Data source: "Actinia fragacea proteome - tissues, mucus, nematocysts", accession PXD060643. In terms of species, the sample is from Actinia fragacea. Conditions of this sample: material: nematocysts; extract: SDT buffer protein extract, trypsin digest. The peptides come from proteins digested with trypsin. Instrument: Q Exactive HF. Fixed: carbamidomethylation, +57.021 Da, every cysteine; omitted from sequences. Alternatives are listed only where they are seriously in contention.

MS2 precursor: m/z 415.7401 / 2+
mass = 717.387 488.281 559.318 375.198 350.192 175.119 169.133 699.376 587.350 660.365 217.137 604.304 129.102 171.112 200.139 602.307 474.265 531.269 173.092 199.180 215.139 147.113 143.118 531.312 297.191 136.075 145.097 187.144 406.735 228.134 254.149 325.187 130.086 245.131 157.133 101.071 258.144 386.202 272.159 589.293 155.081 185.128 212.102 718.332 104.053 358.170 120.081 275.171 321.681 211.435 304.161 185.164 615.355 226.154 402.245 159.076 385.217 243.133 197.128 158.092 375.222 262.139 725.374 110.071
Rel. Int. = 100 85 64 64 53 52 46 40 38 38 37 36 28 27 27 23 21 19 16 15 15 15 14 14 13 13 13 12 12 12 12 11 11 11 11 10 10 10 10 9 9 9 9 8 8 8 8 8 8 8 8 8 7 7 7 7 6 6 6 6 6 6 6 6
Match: LGTAIAER
Confidence: near certain
Calculated mass: 829.4658 Da; Share of listed intensity explained: 54%; Cleavages seen: 7 of 7; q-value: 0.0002; Order not fixed by the main ion series: none
Interpreted peaks:
* 143.118 = a2
* 145.097 = internal TA-28
* 155.081 = internal TA-18
* 157.133 = internal AI-28
* 158.092 = y1-17
* 159.076 = internal GT
* 171.112 = b2
* 173.092 = internal TA
* 175.119 = y1
* 185.128 = internal AI
* 254.149 = b3-18
* 272.159 = b3
* 304.161 = y2
* 321.681 = y6-18(2+)
* 325.187 = b4-18
* 350.192 = y7-18(2+)
* 358.170 = y3-17
* 375.198 = y3
* 406.735 = precursor-18(2+)
* 488.281 = y4
* 559.318 = y5
* 660.365 = y6
* 699.376 = y7-18
* 717.387 = y7